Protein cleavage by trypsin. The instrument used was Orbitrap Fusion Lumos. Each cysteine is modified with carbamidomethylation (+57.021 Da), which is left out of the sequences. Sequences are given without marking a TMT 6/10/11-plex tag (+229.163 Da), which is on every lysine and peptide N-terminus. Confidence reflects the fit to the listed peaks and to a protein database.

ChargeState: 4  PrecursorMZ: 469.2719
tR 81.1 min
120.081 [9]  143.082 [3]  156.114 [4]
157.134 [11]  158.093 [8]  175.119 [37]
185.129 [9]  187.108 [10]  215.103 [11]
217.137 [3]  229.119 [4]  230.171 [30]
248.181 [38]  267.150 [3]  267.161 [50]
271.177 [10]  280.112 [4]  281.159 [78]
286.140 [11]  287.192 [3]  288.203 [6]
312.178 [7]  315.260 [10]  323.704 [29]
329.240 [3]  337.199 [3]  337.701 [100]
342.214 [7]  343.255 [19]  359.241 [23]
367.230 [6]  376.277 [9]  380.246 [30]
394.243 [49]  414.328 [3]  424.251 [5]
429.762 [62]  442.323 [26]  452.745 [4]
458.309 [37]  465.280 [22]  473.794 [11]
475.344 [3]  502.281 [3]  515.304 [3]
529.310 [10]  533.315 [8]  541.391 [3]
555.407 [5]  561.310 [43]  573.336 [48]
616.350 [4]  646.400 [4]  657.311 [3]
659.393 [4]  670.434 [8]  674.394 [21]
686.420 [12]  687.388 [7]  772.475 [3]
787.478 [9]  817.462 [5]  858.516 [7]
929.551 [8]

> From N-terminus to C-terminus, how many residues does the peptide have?
15 residues long.

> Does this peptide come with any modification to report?
No.

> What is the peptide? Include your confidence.
HGHLIAAQMLDVAIR - confident

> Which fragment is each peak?
internal-AA at 143.08 | internal-IA-CO at 157.13 | y1-NH3 at 158.09 | y1 at 175.12 | internal-IA at 185.13 | internal-DV-CO at 187.11 | internal-DV at 215.10 | internal-LD at 229.12 | cleaved tag at 230.17 | y2-NH3 at 271.18 | b3++ at 281.16 | internal-DVA at 286.14 | y2 at 288.20 | b4++ at 337.70 | y3-NH3 at 342.21 | y3 at 359.24 | b1 at 367.23 | b5++ at 394.24 | b2 at 424.25 | b6++ at 429.76 | y4 at 458.31 | b7++ at 465.28 | b8++ at 529.31 | a3 at 533.32 | b3 at 561.31 | y5 at 573.34 | a4 at 646.40 | b4 at 674.39 | y6 at 686.42 | b5 at 787.48 | y7 at 817.46 | b6 at 858.52 | b7 at 929.55